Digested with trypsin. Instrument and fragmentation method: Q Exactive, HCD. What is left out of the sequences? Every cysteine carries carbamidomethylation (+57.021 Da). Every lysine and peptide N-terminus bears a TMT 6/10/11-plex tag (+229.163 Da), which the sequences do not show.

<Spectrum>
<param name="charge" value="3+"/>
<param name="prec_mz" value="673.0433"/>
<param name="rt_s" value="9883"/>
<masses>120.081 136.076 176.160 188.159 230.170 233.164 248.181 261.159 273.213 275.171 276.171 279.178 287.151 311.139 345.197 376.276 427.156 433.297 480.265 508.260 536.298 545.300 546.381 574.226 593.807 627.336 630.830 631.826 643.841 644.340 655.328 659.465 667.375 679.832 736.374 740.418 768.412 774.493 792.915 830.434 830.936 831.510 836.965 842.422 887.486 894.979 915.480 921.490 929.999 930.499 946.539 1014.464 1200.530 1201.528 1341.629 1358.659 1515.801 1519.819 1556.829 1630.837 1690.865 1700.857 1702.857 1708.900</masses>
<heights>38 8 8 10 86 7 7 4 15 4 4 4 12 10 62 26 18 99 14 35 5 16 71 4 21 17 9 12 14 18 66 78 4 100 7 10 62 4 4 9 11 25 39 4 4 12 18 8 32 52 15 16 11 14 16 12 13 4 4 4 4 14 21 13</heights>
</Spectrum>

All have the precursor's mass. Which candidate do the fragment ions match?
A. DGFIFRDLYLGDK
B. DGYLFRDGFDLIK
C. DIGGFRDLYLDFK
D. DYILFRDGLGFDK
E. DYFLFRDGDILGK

Choice E, DYFLFRDGDILGK. Per candidate, the matched b and y ions number 3 for A, 3 for B, 3 for C, 4 for D and 19 for E.

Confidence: 0.99
Annotated peaks: 120.08 = imm F; 136.08 = imm Y; 230.17 = cleaved tag; 233.16 = int FL-CO; 261.16 = int FL; 311.14 = int YF; 345.20 = b(1); 376.28 = y(1); 433.30 = y(2); 480.27 = a(2); 508.26 = b(2); 536.30 = b(6)^2; 546.38 = y(3); 593.81 = b(7)^2; 627.34 = a(3); 655.33 = b(3); 659.47 = y(4); 679.83 = b(9)^2; 736.37 = b(10)^2; 740.42 = a(4); 768.41 = b(4); 774.49 = y(5); 792.92 = b(11)^2; 831.51 = y(6); 836.97 = y(12)^2; 887.49 = a(5); 915.48 = b(5); 946.54 = y(7); 1341.63 = b(9)-NH3; 1358.66 = b(9)